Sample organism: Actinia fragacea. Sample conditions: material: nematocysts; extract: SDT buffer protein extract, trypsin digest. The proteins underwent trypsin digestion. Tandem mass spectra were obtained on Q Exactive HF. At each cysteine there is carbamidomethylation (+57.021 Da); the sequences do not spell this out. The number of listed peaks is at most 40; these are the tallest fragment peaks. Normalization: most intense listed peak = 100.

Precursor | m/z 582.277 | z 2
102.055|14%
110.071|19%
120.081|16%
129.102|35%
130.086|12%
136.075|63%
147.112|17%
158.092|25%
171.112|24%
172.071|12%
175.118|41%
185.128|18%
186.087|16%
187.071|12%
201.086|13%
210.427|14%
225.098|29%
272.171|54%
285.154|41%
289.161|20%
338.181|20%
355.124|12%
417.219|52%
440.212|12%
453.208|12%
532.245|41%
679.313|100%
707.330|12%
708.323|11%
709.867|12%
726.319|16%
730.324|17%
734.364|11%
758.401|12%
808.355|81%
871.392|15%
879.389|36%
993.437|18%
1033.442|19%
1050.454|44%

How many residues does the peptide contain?
11 residues long.

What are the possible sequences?
LGNAEFDQGGR
Estimated probability: 0.99
Close rivals: none close

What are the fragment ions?
102.055 [Imm-E], 120.081 [Imm-F], 158.092 [y1-NH3], 171.112 [b2], 172.071 [int(GN)], 175.118 [y1], 186.087 [int(NA)], 201.086 [int(AE)], 285.154 [b3], 289.161 [y3], 338.181 [b4-H2O], 417.219 [y4], 532.245 [y5], 679.313 [y6], 808.355 [y7], 879.389 [y8], 993.437 [y9], 1050.454 [y10]

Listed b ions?
b2 and b3.